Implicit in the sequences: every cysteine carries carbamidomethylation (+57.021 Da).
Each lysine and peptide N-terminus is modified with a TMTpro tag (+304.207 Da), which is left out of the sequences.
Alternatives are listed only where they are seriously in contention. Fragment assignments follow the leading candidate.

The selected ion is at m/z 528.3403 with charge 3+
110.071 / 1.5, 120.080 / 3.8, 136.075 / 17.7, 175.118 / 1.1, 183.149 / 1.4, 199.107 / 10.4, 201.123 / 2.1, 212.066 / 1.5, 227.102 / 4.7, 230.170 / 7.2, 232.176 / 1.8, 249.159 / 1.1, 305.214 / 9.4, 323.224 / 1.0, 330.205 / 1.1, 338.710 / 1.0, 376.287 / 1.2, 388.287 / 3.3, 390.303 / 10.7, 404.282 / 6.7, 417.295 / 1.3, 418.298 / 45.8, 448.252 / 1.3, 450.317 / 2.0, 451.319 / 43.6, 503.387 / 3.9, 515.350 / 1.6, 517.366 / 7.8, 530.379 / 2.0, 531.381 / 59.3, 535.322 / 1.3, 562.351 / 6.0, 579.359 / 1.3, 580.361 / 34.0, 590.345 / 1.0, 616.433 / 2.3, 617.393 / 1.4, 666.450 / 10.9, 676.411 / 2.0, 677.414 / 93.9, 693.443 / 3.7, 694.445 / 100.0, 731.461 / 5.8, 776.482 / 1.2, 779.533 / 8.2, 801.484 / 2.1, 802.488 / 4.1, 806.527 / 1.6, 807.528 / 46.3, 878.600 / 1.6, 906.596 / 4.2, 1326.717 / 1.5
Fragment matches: [(136.075, "Imm-Y"), (199.107, "PE-CO internal"), (227.102, "PE internal"), (305.214, "cleaved tag"), (330.205, "y3-H2O++"), (390.303, "a1"), (418.298, "b1"), (451.319, "y1"), (503.387, "a2"), (531.381, "b2"), (562.351, "y2-H2O"), (580.361, "y2"), (666.450, "a3"), (677.414, "y3"), (694.445, "b3"), (776.482, "y4"), (779.533, "a4"), (807.528, "b4"), (878.600, "a5"), (906.596, "b5")]
Shortlist:
- LIYLVPEK | very strong, 99%
PTMs: only the fixed ones; Precursor error: -0.0 ppm; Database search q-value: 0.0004; Observed mass: 1581.999 Da

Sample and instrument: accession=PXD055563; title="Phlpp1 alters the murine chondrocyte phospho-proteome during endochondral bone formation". Sample: Mus musculus. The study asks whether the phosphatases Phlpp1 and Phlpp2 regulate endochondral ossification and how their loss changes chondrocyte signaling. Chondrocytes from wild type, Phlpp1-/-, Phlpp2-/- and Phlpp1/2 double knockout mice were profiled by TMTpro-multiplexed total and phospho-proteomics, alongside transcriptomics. Proteins were proteolysed with trypsin. The instrument was Orbitrap Fusion Lumos.